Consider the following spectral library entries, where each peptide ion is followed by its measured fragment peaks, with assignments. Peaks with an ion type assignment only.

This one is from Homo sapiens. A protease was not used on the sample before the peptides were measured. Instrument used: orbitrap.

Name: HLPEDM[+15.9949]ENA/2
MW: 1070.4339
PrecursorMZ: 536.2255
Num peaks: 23
84.04 163 imm(E-H2O)
86.10 154 imm(L/I)
87.06 114 imm(N)
102.06 289 imm(E)
110.07 469 imm(H)
187.07 175 y2-NH3
204.10 105 y2
223.16 489 a2
251.15 999 b2
296.64 59 b5++
342.13 103 PED internal
361.15 119 b6-H2O++
370.16 183 b6++
392.11 63 EDM[+15.9949] internal
425.67 57 b7-H2O++
477.25 172 b4
489.17 170 PEDM[+15.9949] internal
574.26 85 b5-H2O
592.27 528 b5
618.21 158 PEDM[+15.9949]E internal
675.31 66 b6-CH4SO
739.31 344 b6
868.35 151 b7
Confidence: confident

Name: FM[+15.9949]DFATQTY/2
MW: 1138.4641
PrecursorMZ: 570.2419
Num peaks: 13
84.04 134 imm(Q-NH3)
101.07 142 imm(Q)
104.05 375 imm(M)
120.08 493 imm(F)
136.08 999 imm(Y)
182.08 739 y1
265.12 84 y2-H2O
283.13 207 y2
295.11 97 b2
334.14 46 DFA internal
410.14 176 b3
557.20 101 b4
628.25 72 b5
Confidence: confident

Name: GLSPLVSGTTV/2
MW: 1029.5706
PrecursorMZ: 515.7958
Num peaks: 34
72.08 609 imm(V)
74.06 319 imm(T)
86.10 841 imm(L/I)
118.09 564 y1
143.12 999 a2
157.10 79 SP-CO internal
171.11 665 b2
183.15 298 PL-CO internal
185.09 227 SP internal
187.11 122 VS internal
201.12 185 y2-H2O
203.10 72 TT internal
211.14 396 PL internal
219.13 757 y2
228.10 83 SGT-H2O internal
246.11 83 SGT internal
258.15 294 b3
280.17 124 LSP-H2O internal
298.18 241 LSP internal
310.21 214 PLV internal
337.19 84 b4-H2O
345.18 69 VSGT internal
347.16 113 SGTT internal
397.25 138 SPLV internal
440.29 95 a5
446.23 213 y5-H2O
450.27 84 b5-H2O
454.27 127 PLVSG internal
464.24 155 y5
468.28 140 b5
539.36 79 a6
549.34 144 b6-H2O
567.35 195 b6
711.40 154 b8
Confidence: confident

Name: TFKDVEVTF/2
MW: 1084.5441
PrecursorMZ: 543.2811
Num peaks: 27
84.04 56 imm(E-H2O)
84.08 296 imm(K-NH3)
120.08 999 imm(F)
166.09 932 y1
173.13 89 VT-CO internal
187.11 143 DV-CO internal
201.12 148 VT internal
215.10 45 DV internal
221.13 393 a2
229.12 46 VE internal
244.13 77 KD internal
249.12 188 b2
267.13 682 y2
343.20 79 KDV internal
344.15 155 DVE internal
360.68 53 b6++
377.22 56 b3
443.22 57 DVEV internal
472.24 163 KDVE internal
474.23 54 b4-H2O
492.25 170 b4
573.30 52 b5-H2O
591.31 124 b5
702.35 75 b6-H2O
720.36 280 b6
801.41 36 b7-H2O
819.43 237 b7
Confidence: confident